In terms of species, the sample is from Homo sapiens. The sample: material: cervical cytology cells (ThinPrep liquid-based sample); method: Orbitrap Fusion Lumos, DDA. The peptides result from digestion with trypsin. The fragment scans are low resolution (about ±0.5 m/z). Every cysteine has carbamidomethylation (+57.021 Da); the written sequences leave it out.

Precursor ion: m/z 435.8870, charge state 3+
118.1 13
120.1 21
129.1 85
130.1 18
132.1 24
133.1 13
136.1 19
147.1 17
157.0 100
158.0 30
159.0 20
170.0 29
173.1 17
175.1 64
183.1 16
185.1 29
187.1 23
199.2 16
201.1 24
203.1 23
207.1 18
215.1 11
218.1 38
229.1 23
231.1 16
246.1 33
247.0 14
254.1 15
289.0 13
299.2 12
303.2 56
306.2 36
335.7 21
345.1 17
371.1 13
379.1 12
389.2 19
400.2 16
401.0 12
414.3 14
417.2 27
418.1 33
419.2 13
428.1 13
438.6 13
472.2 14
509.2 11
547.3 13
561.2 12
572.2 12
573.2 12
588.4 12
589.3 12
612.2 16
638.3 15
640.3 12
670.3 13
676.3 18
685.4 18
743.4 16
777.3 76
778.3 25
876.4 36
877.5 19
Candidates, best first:
1. AINMVTEEDKR (prob. 99%)
Modified residues: none | Monoisotopic mass: 1304.6395 Da | Precursor error: -0.2 ppm | Matched intensity: 37% | Cleavages seen: 9 of 10 | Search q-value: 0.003 | From protein: Eukaryotic initiation factor 4A-I (EIF4A1, P60842) | Location: 372-382 | Precursor neutral mass: 1304.639 Da | Residues the ladder does not order: A1-I2
Ion assignments:
157.0,y1-H2O or a2
777.3,y6
175.1,y1
303.2,y2
876.4,y7
418.1,y3
185.1,b2
778.3,y6 13C
389.2,y6++
877.5,y7 13C
676.3,y5
419.2,y3 13C
438.6,y7++
547.3,y4
561.2,y9++
299.2,b3